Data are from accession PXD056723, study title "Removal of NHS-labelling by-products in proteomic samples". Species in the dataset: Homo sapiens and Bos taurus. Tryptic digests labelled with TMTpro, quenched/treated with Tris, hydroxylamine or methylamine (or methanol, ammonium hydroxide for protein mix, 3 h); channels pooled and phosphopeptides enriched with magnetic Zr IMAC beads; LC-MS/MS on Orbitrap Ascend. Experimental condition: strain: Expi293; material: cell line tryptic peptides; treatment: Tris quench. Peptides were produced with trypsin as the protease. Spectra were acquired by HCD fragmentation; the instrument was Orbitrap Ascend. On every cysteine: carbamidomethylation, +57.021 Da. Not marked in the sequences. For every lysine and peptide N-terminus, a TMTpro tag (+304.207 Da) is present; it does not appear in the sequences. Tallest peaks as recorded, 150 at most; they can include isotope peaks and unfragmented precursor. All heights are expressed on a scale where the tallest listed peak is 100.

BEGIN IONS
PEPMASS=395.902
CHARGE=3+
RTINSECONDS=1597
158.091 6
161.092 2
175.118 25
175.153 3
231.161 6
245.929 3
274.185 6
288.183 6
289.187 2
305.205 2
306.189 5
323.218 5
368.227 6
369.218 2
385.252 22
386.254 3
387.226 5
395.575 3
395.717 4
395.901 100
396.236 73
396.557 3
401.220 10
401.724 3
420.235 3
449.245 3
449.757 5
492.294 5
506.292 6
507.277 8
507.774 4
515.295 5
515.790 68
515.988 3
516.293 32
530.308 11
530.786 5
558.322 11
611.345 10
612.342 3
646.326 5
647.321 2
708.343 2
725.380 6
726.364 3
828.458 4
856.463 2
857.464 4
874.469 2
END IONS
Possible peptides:
#1 RNPEPLR | confident
Formula: C45[13C]7H89N15[15N]2O14
Bond coverage: 5 of 6
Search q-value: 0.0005
Stretches of unproven order: P3-E4
Peak annotations: [(395.901, "precursor³⁺"), (396.236, "precursor³⁺+i"), (175.118, "y(1)"), (385.252, "y(3)"), (558.322, "b(2)-NH3"), (401.220, "b(4)²⁺"), (611.345, "y(5)"), (231.161, "b(1)²⁺"), (506.292, "b(6)²⁺"), (288.183, "b(2)²⁺"), (725.380, "y(6)"), (158.091, "y(1)-NH3"), (368.227, "y(3)-NH3"), (449.757, "b(5)²⁺"), (386.254, "y(3)+i"), (401.724, "b(4)²⁺+i")]